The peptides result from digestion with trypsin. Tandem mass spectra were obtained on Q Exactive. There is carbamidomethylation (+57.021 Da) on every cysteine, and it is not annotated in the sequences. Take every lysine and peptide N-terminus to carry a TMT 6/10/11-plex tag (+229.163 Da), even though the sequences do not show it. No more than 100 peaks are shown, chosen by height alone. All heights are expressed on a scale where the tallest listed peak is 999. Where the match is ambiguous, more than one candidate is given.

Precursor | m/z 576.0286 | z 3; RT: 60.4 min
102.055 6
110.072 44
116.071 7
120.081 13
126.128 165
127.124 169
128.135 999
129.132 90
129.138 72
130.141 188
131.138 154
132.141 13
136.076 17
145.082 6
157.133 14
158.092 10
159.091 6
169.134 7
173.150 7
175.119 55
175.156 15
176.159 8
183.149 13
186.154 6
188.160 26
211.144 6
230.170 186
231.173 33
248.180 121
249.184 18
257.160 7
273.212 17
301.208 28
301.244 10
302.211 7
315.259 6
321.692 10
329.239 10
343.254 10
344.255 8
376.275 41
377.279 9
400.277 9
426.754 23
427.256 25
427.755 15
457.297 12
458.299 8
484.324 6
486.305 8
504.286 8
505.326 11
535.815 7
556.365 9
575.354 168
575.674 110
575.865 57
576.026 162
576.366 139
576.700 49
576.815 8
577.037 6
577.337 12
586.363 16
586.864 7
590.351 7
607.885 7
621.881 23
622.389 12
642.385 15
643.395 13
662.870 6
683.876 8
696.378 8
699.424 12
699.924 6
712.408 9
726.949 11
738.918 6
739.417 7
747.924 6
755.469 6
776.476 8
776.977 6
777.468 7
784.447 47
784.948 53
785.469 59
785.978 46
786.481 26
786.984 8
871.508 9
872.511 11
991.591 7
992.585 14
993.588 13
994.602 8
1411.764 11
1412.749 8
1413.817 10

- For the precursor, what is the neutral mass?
  1725.064 Da; that is (m/z − 1.00728) times 3.

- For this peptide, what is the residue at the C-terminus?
  R, arginine.

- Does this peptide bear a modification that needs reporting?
  Negative.

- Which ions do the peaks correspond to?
  * 126.128 = tag reporter
* 127.124 = tag reporter
* 128.135 = tag reporter
* 129.132 = tag reporter
* 129.138 = tag reporter
* 130.141 = tag reporter
* 131.138 = tag reporter
* 132.141 = tag reporter iso1
* 158.092 = y1-NH3
* 175.119 = y1
* 230.170 = whole tag
* 231.173 = whole tag iso1
* 257.160 = y2-NH3
* 301.244 = a1
* 329.239 = b1
* 484.324 = y4
* 486.305 = b5^2+
* 576.026 = prec^3+
* 576.366 = prec^3+ iso1
* 576.700 = prec^3+ iso2
* 577.037 = prec^3+ iso3
* 586.363 = b7^2+
* 586.864 = b7^2+ iso1
* 621.881 = b8^2+
* 699.424 = y11^2+
* 699.924 = y11^2+ iso1
* 726.949 = b10^2+
* 755.469 = y7
* 776.476 = b11^2+
* 776.977 = b11^2+ iso1

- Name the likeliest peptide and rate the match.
  VNNKGLSAPIVR
Match confidence: 99%
Competing matches: none close